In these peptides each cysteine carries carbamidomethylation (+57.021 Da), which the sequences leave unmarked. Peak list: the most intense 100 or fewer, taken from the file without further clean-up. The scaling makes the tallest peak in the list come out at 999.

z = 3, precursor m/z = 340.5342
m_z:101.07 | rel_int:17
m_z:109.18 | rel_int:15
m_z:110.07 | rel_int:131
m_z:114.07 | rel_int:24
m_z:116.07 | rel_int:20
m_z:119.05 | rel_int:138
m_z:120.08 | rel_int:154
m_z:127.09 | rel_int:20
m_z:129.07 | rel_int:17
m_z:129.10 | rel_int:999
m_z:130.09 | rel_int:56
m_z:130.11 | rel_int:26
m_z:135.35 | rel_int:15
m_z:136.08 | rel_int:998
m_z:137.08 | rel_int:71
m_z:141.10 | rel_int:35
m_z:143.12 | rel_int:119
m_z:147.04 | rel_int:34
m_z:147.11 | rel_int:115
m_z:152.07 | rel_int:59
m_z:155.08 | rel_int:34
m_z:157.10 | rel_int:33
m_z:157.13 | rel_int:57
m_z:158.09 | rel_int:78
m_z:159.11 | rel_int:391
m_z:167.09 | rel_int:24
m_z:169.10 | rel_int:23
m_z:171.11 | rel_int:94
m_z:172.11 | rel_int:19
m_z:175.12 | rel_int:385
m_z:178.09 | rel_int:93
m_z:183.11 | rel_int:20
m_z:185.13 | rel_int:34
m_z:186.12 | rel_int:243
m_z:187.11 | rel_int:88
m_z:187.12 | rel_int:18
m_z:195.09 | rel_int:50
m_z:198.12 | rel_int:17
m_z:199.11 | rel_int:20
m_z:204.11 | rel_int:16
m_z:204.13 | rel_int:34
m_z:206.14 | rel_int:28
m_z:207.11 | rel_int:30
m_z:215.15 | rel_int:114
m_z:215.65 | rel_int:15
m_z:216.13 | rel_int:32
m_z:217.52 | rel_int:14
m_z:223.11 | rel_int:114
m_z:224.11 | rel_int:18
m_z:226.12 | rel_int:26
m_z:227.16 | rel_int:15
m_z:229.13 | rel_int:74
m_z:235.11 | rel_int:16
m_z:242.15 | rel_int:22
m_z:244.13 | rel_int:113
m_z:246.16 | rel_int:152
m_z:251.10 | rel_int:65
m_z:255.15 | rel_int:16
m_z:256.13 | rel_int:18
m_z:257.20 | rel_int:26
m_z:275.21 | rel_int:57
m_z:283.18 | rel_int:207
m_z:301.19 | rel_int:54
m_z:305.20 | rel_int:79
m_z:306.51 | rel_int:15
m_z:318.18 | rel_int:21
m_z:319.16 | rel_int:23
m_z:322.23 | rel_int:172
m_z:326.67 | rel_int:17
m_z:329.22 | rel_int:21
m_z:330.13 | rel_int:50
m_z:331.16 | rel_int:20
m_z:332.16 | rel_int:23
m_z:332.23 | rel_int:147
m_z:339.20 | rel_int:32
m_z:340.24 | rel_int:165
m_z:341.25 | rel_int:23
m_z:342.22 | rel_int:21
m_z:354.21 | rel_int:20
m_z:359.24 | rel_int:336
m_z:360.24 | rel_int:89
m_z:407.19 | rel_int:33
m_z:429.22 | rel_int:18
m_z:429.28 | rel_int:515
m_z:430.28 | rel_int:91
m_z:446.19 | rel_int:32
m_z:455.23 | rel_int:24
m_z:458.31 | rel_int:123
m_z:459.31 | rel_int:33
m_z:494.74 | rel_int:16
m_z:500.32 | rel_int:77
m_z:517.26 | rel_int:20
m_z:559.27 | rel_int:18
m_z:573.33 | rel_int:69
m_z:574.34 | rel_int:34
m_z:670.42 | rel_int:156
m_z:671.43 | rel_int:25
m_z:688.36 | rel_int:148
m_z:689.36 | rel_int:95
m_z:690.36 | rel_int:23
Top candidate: YSVGLAPGKK
How sure: near certain
PTMs: none | Theoretical neutral mass: 1018.5811 Da | Precursor mass error: -0.4 ppm | Cleavages seen: 8 of 9 | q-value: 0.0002 | Neutral mass: 1018.581 Da | Order taken from the database: Y1-S2
Peak labels: 129.10: y1-18, 130.09: y1-17, 130.11: y1-18 13C, 136.08: imm(Y), 137.08: imm(Y) 13C, 147.11: y1, 215.15: y4^2, 215.65: y4^2 13C, 223.11: a2, 224.11: a2 13C, 226.12: internal APG, 242.15: y5-17^2, 244.13: internal SVG, 251.10: b2, 257.20: y2-18, 275.21: y2, 283.18: internal PGK, 332.16: b3-18, 332.23: y3, 339.20: internal GLAP, 354.21: internal APGK, 407.19: b4, 429.28: y4, 430.28: y4 13C, 500.32: y5, 670.42: y7, 671.43: y7 13C

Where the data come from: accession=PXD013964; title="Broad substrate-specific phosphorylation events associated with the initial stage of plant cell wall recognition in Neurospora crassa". The sample was sourced from Neurospora crassa. Experimental condition: strain: FGSC 2489; genotype: wild type; medium: Vogel's salts, pre-grown on 2% sucrose; treatment: glucomannodextrins; dose: 2 mM; time: 2 minute. Proteins were subjected to digestion with trypsin. The instrument was Q Exactive.